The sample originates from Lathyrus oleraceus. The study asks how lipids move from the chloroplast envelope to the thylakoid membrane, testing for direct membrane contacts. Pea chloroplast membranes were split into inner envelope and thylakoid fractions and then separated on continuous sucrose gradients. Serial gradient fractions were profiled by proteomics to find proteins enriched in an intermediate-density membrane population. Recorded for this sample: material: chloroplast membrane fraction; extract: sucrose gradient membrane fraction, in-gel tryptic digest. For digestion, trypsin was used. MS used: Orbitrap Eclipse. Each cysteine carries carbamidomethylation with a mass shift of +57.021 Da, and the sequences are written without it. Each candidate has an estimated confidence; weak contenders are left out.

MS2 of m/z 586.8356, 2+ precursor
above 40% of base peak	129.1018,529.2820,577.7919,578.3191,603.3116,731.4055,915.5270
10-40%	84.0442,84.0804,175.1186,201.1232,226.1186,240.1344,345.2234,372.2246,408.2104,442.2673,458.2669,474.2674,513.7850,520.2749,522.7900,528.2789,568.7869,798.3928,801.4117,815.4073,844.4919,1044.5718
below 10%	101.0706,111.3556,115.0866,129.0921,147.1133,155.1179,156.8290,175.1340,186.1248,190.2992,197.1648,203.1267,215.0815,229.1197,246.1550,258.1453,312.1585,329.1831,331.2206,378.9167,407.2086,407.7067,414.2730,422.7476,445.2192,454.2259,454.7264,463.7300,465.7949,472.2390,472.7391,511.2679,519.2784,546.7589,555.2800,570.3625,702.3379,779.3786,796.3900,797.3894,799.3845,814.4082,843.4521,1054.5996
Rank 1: KEALKEEVAR, 0.99
Theoretical neutral mass: 1171.6561 Da | Precursor error: +0.5 ppm | Intensity explained: 50% | Bonds covered: 9 of 9 | Source protein: Uncharacterized protein (KIW84_073092, A0A9D4ZWU9) | Residues: 124-133 | Organism: Pisum sativum | Neutral mass: 1171.657 Da | Order not fixed by the main ion series: none
Annotated peaks: 84.0442 [immonium E-H2O] | 84.0804 [immonium K-NH3] | 175.1186 [y1] | 201.1232 [EV-CO internal] | 229.1197 [EV internal] | 240.1344 [b2-H2O] | 246.1550 [y2] | 258.1453 [b2] | 312.1585 [b3-NH3] | 329.1831 [b3] | 345.2234 [y3] | 414.2730 [a4] | 422.7476 [y7++] | 442.2673 [b4] | 458.2669 [y8++] | 474.2674 [y4] | 513.7850 [y9-H2O++] | 522.7900 [y9++] | 570.3625 [b5] | 578.3191 [precursor-NH3++] | 603.3116 [y5] | 731.4055 [y6] | 844.4919 [y7] | 915.5270 [y8] | 1044.5718 [y9]